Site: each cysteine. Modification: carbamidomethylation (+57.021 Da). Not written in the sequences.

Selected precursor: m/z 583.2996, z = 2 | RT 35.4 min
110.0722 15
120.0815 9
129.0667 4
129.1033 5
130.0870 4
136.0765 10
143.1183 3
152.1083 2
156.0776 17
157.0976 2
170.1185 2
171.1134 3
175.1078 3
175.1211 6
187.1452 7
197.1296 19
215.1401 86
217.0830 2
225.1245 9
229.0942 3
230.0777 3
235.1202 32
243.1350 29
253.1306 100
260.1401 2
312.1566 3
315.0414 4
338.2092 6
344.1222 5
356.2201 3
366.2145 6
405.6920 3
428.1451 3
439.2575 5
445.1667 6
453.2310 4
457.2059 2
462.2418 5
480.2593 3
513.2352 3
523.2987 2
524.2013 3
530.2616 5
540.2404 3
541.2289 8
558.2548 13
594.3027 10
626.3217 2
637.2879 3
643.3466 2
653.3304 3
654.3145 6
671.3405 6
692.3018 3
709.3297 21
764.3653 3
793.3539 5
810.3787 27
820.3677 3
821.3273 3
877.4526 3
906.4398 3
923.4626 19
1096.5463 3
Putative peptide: EILTDNNIPH
Match confidence: firm
Modifications: none
Calculated monoisotopic mass: 1164.5775 Da
Matched intensity: 71%
Bond coverage: 8 of 9
Neutral mass: 1164.585 Da
Residues the ladder does not order: E1-I2
Interpreted peaks:
110.0722 15 Imm-H
120.0815 9 none
129.0667 4 none
129.1033 5 none
130.0870 4 none
136.0765 10 none
143.1183 3 none
152.1083 2 none
156.0776 17 y1
157.0976 2 none
170.1185 2 none
171.1134 3 none
175.1078 3 none
175.1211 6 none
187.1452 7 none
197.1296 19 none
215.1401 86 a2
217.0830 2 TD internal
225.1245 9 b2-H2O
229.0942 3 NN internal
230.0777 3 DN internal
235.1202 32 y2-H2O
243.1350 29 b2
253.1306 100 y2
260.1401 2 none
312.1566 3 none
315.0414 4 none
338.2092 6 b3-H2O
344.1222 5 DNN internal
356.2201 3 b3
366.2145 6 y3
405.6920 3 y7^2+
428.1451 3 none
439.2575 5 b4-H2O
445.1667 6 TDNN internal
453.2310 4 y8-H2O^2+
457.2059 2 DNNI internal
462.2418 5 none
480.2593 3 y4
513.2352 3 none
523.2987 2 none
524.2013 3 none
530.2616 5 none
540.2404 3 none
541.2289 8 none
558.2548 13 none
594.3027 10 y5
626.3217 2 none
637.2879 3 none
643.3466 2 none
653.3304 3 none
654.3145 6 none
671.3405 6 none
692.3018 3 y6-NH3
709.3297 21 y6
764.3653 3 none
793.3539 5 y7-NH3
810.3787 27 y7
820.3677 3 none
821.3273 3 none
877.4526 3 none
906.4398 3 y8-NH3
923.4626 19 y8
1096.5463 3 none

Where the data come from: Sample: Homo sapiens. Fragmented using HCD.